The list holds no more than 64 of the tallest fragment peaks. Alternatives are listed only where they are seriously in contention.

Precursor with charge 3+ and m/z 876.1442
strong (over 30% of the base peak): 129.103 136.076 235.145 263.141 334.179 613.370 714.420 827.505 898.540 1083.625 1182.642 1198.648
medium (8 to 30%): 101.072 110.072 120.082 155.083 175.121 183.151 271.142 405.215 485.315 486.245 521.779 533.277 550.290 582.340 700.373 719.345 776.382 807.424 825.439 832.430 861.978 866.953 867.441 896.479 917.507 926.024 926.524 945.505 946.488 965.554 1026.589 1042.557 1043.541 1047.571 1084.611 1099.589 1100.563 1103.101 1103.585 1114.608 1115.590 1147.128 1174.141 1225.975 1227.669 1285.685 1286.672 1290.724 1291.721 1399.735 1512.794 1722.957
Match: YVAAQGWKPIINSN[+0.9840]GQALTPELVR
Confidence: 95%
Formula: C119H188N32O35
Theoretical neutral mass: 2625.3915 Da
Mass error: +7.3 ppm
Matched intensity: 70%
Bonds covered: 17 of 23
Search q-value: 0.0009
Protein match: Radical SAM protein (C3Y92_18835, A0A4P6HPF7)
Order not fixed by the main ion series: Y1-V2, G6-W7, P9-I10, P20-V23
Assigned peaks: immonium Q (101.072) | immonium Y (136.076) | y1 (175.121) | a2 (235.145) | b2 (263.141) | AAQ internal (271.142) | b3 (334.179) | b4 (405.215) | b5 (533.277) | y5 (613.370) | y13 2+ (700.373) | y6 (714.420) | b7 (776.382) | y7 (827.505) | y16 2+ (861.978) | y8 (898.540) | y17-NH3 2+ (917.507) | y17 2+ (926.024) | y17 2+ isotope (926.524) | y9 (1026.589) | y19 2+ (1047.571) | y10 (1083.625) | y20-NH3 2+ (1103.101) | b10 (1114.608) | y21 2+ (1147.128) | y22-NH3 2+ (1174.141) | y22 2+ (1182.642) | y11 (1198.648) | y12 (1285.685) | y13 (1399.735) | y14 (1512.794) | y16 (1722.957)

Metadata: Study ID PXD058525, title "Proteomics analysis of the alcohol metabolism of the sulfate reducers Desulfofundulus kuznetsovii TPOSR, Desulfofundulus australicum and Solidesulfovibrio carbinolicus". Sample details: material: cells; genotype: wild type; treatment: electron donor: methanol; dose: 20 mM; medium: sulfate basal medium with cobalt and vitamin B12; time: mid-exponential phase. Proteins were cut into peptides with trypsin. Recorded with HCD fragmentation (instrument: Orbitrap Exploris 480).